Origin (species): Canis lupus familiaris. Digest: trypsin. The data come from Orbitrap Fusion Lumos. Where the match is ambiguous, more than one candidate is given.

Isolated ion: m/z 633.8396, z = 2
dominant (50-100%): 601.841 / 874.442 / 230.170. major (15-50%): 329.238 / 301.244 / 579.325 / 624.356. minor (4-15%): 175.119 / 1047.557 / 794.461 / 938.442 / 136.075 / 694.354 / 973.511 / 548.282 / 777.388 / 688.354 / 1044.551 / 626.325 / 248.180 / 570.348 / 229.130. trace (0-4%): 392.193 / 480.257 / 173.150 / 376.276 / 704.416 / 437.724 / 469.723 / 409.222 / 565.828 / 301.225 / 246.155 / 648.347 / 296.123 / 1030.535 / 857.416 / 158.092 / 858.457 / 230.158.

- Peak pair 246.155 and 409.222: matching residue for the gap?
  The interval measures 163.067 and matches tyrosine (Y), residue mass 163.063.

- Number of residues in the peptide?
  It has 9 residues.

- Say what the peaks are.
  175.119: y(1) +R | 246.155: y(2) +A | 409.222: y(3) +Y | 480.257: y(4) +A | 579.325: y(5) +V | 694.354: y(6) +D | 938.442: y(8) +PM(ox) | 469.723: y(8)^2+ | 329.238: b(1) +(tmt)-V | 688.354: b(4) +PM(ox)D | 858.457: b(6) +VA | 158.092: y(1)-17 | 229.130: y(2)-17 | 392.193: y(3)-17 | 777.388: y(7)-64 | 874.442: y(8)-64 | 437.724: y(8)-64^2+ | 624.356: b(4)-64 | 794.461: b(6)-64 | 301.244: a(1) | 601.841: precursor-64^2+ | 136.075: imm. Y | 230.170: whole tag

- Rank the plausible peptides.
  (tmt)-VPM(ox)DVAYAR (confident)

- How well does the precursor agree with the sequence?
  The m/z should be 633.8393 in theory, so the error is +0.4 ppm.

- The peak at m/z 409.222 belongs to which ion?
  At m/z 409.222: y(3), corresponding to the last 3 residues (YAR), charge 1+.